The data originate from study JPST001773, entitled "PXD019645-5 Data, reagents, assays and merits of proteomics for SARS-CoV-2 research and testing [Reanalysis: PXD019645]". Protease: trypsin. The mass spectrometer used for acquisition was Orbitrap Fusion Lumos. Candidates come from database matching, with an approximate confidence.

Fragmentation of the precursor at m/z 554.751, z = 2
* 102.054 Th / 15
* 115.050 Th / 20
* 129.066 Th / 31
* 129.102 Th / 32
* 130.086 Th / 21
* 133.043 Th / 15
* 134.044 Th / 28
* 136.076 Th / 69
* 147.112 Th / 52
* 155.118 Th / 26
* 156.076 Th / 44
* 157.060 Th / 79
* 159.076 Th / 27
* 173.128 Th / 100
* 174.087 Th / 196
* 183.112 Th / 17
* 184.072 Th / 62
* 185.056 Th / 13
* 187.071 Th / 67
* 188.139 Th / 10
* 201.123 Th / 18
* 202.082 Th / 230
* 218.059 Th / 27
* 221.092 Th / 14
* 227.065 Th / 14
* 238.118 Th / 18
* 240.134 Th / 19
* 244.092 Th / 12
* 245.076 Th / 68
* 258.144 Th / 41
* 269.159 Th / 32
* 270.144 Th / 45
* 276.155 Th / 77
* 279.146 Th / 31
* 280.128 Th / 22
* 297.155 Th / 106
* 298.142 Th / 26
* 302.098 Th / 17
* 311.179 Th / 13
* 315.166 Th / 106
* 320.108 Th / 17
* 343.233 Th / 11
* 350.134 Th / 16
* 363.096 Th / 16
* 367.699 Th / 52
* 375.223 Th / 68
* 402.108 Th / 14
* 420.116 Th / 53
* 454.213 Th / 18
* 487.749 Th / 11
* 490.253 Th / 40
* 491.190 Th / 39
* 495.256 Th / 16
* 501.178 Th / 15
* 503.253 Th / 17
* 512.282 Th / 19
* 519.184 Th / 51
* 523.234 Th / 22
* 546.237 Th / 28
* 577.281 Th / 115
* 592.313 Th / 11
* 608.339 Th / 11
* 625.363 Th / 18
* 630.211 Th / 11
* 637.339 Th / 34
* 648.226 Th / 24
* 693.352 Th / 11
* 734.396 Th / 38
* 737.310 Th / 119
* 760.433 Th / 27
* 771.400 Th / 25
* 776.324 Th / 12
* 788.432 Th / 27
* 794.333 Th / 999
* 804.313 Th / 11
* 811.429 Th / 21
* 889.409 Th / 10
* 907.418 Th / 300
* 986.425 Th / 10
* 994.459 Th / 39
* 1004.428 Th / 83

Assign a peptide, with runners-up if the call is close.
NSIGC(+57.02)SDVEK
Confidence: secure
Could also be: -

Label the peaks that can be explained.
147.112: y1; 276.155: y2; 375.223: y3; 490.253: y4; 577.281: y5; 737.310: y6; 794.333: y7; 907.418: y8; 454.213: y8(2+); 202.082: b2; 315.166: b3; 129.102: y1-H2O; 130.086: y1-NH3; 258.144: y2-H2O; 776.324: y7-H2O; 889.409: y8-H2O; 184.072: b2-H2O; 185.056: b2-NH3; 297.155: b3-H2O; 298.142: b3-NH3; 174.087: a2; 546.237: precursor-NH3(2+); 173.128: internal SI-CO; 183.112: internal SI-H2O; 201.123: internal SI; 218.059: internal GC(+57.02); 363.096: internal C(+57.02)SD; 420.116: internal GC(+57.02)SD; 102.054: Imm-E; 133.043: Imm-C(cam)